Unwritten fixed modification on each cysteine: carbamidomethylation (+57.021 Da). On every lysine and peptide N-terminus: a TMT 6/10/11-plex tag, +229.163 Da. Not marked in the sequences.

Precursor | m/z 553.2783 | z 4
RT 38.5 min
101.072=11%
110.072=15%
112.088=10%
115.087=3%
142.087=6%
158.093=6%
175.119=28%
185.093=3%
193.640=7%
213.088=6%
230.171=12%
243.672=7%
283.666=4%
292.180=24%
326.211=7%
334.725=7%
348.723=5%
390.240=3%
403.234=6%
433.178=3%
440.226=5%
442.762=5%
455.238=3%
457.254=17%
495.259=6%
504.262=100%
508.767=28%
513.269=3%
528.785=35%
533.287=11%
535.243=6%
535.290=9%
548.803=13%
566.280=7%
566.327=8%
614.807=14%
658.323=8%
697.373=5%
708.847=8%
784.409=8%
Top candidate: RQS[+79.9663]LTSPDSQSTRPANR (98%)
Formula: C83[13C]4H150N30[15N]O34P
Calculated mass: 2209.0804 Da
Matched intensity: 56%
Species: Mus musculus
Observed mass: 2209.084 Da
Order taken from the database: Q2-L4, S9-R13, P14-N16
Peaks accounted for:
- 101.072: Imm-Q
- 112.088: Imm-R-NH3
- 158.093: y1-NH3
- 175.119: y1
- 185.093: SP internal
- 193.640: b1^2+
- 213.088: PD internal
- 230.171: cleaved tag
- 292.180: b3-H3PO4^2+
- 348.723: b4-H3PO4^2+
- 440.226: y4-NH3
- 442.762: b6-H3PO4^2+
- 457.254: y4
- 508.767: y9^2+
- 528.785: prec-H3PO4^4+
- 548.803: b8-H3PO4^2+
- 566.280: y10^2+
- 614.807: y11^2+
- 658.323: y12^2+
- 697.373: y6-NH3
- 708.847: y13^2+
- 784.409: y7-NH3

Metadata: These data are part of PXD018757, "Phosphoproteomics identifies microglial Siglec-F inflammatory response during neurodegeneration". This sample is of Mus musculus origin. Recorded for this sample: method: TMT labelled, phosphopeptide enrichment, LC-MS/MS. Cleavage enzyme: trypsin. The data were collected using HCD fragmentation.